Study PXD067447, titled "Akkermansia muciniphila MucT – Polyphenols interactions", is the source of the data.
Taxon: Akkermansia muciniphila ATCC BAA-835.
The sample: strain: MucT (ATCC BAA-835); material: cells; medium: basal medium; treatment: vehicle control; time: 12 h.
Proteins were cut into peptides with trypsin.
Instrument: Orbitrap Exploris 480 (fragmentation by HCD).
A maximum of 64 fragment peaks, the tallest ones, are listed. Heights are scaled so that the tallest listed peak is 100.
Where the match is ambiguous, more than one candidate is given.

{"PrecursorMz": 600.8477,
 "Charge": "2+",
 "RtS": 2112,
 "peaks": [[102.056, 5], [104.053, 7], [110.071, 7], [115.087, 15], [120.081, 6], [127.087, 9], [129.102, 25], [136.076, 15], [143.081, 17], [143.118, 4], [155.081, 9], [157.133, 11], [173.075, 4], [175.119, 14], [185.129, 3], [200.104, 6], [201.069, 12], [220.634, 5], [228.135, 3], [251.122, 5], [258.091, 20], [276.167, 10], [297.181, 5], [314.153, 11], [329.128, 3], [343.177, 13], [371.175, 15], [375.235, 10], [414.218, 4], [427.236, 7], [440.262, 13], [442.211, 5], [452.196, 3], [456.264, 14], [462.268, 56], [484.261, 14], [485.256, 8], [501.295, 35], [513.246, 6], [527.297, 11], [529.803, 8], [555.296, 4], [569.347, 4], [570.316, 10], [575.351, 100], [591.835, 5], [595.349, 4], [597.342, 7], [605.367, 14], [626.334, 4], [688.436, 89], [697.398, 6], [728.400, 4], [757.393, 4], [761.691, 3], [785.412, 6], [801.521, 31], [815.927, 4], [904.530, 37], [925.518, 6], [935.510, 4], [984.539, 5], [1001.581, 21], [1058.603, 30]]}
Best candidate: AAGPCLLLSVTR (90%)
Calculated mass: 1199.6696 Da
Matched intensity: 70%
From protein: Peptidase S11 D-alanyl-D-alanine carboxypeptidase 1 (Amuc_1480, B2UL29)
Species: Akkermansia muciniphila
Order not fixed by the main ion series: none
Matched peaks:
a2+	115.087
int. GP-CO	127.087
b2+	143.081
int. GP	155.081
int. PC-CO	173.075
y1+	175.119
b3+	200.104
int. PC	201.069
int. GPC	258.091
y2+	276.167
int. PCL	314.153
int. AGPC	329.128
int. GPCL	371.175
y3+	375.235
int. PCLL	427.236
y4+	462.268
a6+	485.256
y9++	501.295
b6+	513.246
y10++	529.803
y5+	575.351
precursor-H2O++	591.835
b7+	626.334
y6+	688.436
y7+	801.521
y8+	904.530
b10+	925.518
y9+	1001.581
y10+	1058.603